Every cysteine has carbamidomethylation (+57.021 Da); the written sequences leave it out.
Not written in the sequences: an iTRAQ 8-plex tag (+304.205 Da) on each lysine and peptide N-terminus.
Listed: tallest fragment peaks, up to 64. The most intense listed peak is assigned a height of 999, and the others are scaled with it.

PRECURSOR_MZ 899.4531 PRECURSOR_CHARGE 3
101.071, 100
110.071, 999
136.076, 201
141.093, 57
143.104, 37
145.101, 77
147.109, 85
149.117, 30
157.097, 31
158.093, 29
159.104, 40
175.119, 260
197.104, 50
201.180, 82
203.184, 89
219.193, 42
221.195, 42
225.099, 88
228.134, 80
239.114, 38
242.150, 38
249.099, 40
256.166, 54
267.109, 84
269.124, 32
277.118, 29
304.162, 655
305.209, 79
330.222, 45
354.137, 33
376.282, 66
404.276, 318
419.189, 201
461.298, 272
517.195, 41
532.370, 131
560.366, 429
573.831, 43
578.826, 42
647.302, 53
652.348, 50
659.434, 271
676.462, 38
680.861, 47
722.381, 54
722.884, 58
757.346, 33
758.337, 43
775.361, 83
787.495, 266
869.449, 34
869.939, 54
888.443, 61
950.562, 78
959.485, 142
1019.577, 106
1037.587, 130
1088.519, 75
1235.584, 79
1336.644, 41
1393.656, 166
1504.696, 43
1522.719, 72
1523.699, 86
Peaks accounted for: [(175.119, "y1"), (304.162, "y2"), (419.189, "y3"), (647.302, "y5"), (775.361, "y6"), (888.443, "y7"), (959.485, "y8"), (1088.519, "y9"), (1235.584, "y10"), (1336.644, "y11"), (1393.656, "y12"), (1522.719, "y13"), (404.276, "b1"), (461.298, "b2"), (560.366, "b3"), (659.434, "b4"), (787.495, "b5"), (950.562, "b6"), (1037.587, "b7"), (652.348, "b9 2+"), (680.861, "b10 2+"), (869.449, "b13 2+"), (158.093, "y1-NH3"), (517.195, "y4-NH3"), (757.346, "y6-H2O"), (758.337, "y6-NH3"), (1504.696, "y13-H2O"), (1019.577, "b7-H2O"), (578.826, "b8-H2O 2+"), (722.381, "b11-H2O 2+"), (722.884, "b11-NH3 2+"), (376.282, "a1"), (532.370, "a3"), (157.097, "internal GV"), (197.104, "internal SH-CO"), (225.099, "internal SH"), (228.134, "internal VQ"), (239.114, "internal HE-CO"), (242.150, "internal IQ"), (249.099, "internal HE-H2O"), (256.166, "internal GVV"), (267.109, "internal HE"), (277.118, "internal FE"), (101.071, "immonium Q"), (110.071, "immonium H"), (136.076, "immonium Y")]
Proposed peptide: VGVVQYSHEGTFEAIQLDDER - 99%
PTMs: only the fixed ones
Mass error: -0.8 ppm
Bond coverage: 19 of 20
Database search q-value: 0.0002
Source protein: Collagen type VI alpha 2 chain (COL6A2, A0A8C2P5N3)
Protein's organism: Capra hircus
Measured neutral mass: 2695.337 Da
Order taken from the database: L17-D18

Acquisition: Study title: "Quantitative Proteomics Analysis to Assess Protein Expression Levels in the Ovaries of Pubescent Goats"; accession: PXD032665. The sample derives from Capra hircus. Recorded for this sample: strain: Anhui white goat; material: ovary; itraq mix: prepubertal and pubertal ovaries. Proteolysis was carried out with trypsin. Instrument = Q Exactive HF.